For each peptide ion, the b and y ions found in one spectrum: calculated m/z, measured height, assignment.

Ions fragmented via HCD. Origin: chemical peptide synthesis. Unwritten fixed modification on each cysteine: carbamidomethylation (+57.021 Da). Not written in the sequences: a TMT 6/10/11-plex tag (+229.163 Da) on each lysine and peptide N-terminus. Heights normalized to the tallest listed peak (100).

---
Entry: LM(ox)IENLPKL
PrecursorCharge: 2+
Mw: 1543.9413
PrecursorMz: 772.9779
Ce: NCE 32
mz: [343.254,489.360,490.290,586.413,603.374,699.497,707.431,813.540,846.459,942.582,959.543,1055.666,1202.702]
intensity: [44,3,17,100,10,12,35,21,17,21,26,11,10]
assignment: ["b1","y2","b2","y3","b3","y4","b8^2","y5","b5","y6","b6","y7","y8"]

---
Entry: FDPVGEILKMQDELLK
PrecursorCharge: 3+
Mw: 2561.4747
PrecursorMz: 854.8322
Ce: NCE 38
mz: [376.276,377.239,489.360,492.266,589.318,602.444,688.387,729.442,731.486,731.939,745.408,788.481,794.962,845.023,846.513,858.992,874.451,909.544,916.505,938.055,974.572,981.026,987.535,1036.115,1037.568,1093.629,1094.110,1100.619,1105.612,1462.870,1575.954,1689.038]
intensity: [28,16,14,100,4,9,6,10,19,7,5,4,4,5,10,4,15,2,14,6,9,7,9,31,4,3,6,7,14,3,3,1]
assignment: ["y1","b1","y2","b2","b3","y3","b4","b9^2","y4","y8^2","b5","y9^2","b10^2","y10^2","y5","b11^2","b6","y11^2","b12^2","y12^2","y6","b13^2","b7","y14^2","b14^2","y15^2","b15^2","b8","y7","y8","y9","y10"]

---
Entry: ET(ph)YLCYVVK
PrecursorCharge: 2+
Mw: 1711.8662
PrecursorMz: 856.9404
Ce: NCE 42
mz: [359.213,376.276,475.344,540.227,574.413,703.290,737.476,816.374,897.507,976.405,1010.591,1173.654]
intensity: [51,100,59,5,27,2,19,2,22,2,10,6]
assignment: ["b1","y1","y2","b2","y3","b3","y4","b4","y5","b5","y6","y7"]

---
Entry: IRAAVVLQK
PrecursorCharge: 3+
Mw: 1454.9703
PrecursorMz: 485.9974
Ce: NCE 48
mz: [250.181,285.700,321.218,343.254,370.753,376.276,420.287,476.829,499.355,504.334,540.858,570.393,617.418,641.430,716.487,740.498,839.566,952.651]
intensity: [50,15,51,29,35,100,23,5,14,67,2,9,40,29,10,40,19,5]
assignment: ["b2^2","b3^2","b4^2","b1","b5^2","y1","b6^2","b7^2","b2","y2","b8^2","b3","y3","b4","y4","b5","b6","b7"]